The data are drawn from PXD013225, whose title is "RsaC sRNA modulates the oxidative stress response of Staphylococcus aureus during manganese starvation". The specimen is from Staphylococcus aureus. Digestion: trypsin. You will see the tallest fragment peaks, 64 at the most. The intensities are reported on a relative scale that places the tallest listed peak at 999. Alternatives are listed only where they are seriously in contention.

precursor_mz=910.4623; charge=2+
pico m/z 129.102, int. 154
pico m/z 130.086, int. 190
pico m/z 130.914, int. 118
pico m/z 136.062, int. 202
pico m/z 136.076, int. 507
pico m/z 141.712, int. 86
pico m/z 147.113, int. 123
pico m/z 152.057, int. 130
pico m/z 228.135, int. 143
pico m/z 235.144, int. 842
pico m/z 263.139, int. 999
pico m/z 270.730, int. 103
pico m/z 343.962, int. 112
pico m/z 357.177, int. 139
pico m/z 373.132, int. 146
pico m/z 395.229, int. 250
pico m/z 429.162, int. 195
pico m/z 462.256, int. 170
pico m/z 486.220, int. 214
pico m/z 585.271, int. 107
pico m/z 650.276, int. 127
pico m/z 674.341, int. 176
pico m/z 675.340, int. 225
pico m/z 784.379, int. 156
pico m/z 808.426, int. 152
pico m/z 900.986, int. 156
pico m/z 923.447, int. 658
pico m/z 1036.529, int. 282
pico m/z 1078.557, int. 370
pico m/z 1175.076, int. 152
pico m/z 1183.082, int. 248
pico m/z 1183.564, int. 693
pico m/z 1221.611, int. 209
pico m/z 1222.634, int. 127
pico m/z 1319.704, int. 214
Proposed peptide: LNEEIDAINGNEITFK
ID confidence: 0.99
Could also be: nothing close
Mods: none | Error: +5.5 ppm | Protein match: Coenzyme A disulfide reductase (cdr, Q99VC0) | Species: Staphylococcus aureus | Precursor neutral mass: 1818.910 Da | Residues the ladder does not order: L1-N2, D6-N9, G10-N11, E12-I13, T14-F15
Marked peaks: b11+ (1183.564) | y3+ (395.229) | b4+ (486.220) | y11+ (1221.611) | y1-NH3+ (130.086) | y1-H2O+ (129.102) | y7+ (808.426) | b2+ (228.135) | b3+ (357.177) | y1+ (147.113)